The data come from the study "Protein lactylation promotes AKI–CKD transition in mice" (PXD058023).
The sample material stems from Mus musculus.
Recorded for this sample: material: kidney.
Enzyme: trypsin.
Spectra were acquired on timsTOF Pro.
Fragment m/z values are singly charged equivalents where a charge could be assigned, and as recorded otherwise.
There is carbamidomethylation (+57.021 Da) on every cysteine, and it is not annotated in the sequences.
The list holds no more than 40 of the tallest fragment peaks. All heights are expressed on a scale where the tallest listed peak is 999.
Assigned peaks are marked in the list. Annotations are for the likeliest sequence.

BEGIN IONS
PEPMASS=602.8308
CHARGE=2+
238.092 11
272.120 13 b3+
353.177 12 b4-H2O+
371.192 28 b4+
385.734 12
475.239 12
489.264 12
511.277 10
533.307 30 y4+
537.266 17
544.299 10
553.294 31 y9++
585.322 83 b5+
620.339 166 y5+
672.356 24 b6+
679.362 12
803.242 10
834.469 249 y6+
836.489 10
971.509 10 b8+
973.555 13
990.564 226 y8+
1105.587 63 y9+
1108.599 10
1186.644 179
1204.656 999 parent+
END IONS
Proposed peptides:
1) VDGVK[+86.0368]SWLSK | 0.90
Chemical formula: C55H89N13O17 | Calculated monoisotopic mass: 1203.6499 Da | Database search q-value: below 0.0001 | Protein match: Unconventional myosin-XVIIIa (Myo18a, Q9JMH9) | Position in protein: 1976-1985 | Measured neutral mass: 1203.647 Da | Stretches of unproven order: W7-L8, S9-K10